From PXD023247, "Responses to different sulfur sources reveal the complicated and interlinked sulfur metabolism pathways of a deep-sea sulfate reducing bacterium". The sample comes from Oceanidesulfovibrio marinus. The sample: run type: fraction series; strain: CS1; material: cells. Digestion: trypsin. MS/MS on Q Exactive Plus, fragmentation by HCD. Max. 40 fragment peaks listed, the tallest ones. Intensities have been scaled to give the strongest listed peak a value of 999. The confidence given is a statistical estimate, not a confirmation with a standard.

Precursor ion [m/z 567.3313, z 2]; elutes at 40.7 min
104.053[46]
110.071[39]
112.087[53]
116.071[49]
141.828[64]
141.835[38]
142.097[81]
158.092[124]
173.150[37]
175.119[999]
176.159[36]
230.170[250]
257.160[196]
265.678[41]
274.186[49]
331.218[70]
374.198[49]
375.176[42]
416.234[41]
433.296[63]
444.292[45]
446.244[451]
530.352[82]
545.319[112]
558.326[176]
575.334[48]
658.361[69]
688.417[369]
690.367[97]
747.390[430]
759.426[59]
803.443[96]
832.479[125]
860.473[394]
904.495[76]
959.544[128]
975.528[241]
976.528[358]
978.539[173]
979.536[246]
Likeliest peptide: (tmt)-TDLMGLVR - very high, 99%
Modifications: a TMT 6/10/11-plex tag on the N-terminus
Theoretical neutral mass: 1132.6477 Da
Precursor error: +0.3 ppm
Cleavages seen: 7 of 7
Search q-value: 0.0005
Source protein: Adenylyl-sulfate reductase subunit alpha (DQK91_00230, A0A6P1ZPA3)
Residues: 95-102
Precursor neutral mass: 1132.648 Da
Residues whose order the peaks leave open: none
Peaks accounted for: 104.053 imm M, 112.087 imm R-NH3, 158.092 y1-NH3+, 175.119 y1+, 230.170 tag ion, 257.160 y2-NH3+, 274.186 y2+, 331.218 b1+, 444.292 y4+, 446.244 b2+, 558.326 parent-H2O++, 575.334 y5+, 688.417 y6+, 690.367 b4+, 747.390 b5+, 803.443 y7+, 832.479 a6+, 860.473 b6+, 959.544 b7+